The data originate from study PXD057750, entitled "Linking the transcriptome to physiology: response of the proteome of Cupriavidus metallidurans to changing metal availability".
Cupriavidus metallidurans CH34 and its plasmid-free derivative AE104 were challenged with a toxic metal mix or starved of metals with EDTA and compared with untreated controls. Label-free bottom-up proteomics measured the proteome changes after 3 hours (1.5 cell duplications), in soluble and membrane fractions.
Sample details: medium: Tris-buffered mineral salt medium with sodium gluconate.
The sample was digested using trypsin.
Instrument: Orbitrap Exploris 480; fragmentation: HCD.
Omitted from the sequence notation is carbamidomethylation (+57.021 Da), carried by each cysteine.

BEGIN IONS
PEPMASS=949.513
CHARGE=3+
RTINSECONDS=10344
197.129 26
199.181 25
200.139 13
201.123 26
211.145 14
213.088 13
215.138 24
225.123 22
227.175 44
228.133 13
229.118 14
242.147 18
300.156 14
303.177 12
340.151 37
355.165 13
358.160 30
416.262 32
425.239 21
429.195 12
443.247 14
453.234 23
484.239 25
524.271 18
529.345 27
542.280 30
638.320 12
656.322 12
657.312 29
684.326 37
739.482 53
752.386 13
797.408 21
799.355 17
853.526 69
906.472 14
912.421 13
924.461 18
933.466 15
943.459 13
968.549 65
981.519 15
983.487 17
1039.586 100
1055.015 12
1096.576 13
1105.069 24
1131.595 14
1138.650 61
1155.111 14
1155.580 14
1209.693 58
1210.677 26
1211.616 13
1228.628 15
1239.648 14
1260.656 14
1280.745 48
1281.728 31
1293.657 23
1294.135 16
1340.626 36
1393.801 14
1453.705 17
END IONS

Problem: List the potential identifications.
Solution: ELDLADPGLTDAELLAAVADNPILLQR (confidence 0.99)

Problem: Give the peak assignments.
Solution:
internal LL-CO 199.181
internal LD-CO 201.123
internal PI 211.145
internal DP 213.088
a2 215.138
b2-H2O 225.123
internal LL 227.175
internal LD 229.118
internal DLA 300.156
y2 303.177
b3-H2O 340.151
b3 358.160
y3 416.262
internal DAEL 429.195
b4-H2O 453.234
internal PGLTD 484.239
b5-H2O 524.271
y4 529.345
b5 542.280
b6 657.312
y6 739.482
y7 853.526
b9 924.461
y8 968.549
y9 1039.586
y10 1138.650
y11 1209.693
y12 1280.745
b13 1340.626
y13 1393.801
b14 1453.705

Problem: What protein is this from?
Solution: Arsenate reductase (yfgD, Q1LHR8), residues 70 to 96.

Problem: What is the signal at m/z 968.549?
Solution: The m/z 968.549 peak is y8, meaning the last 8 residues (DNPILLQR), charge 1+.

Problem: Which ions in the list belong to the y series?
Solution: y2, y3, y4, y6, y7, y8, y9, y10, y11, y12 and y13.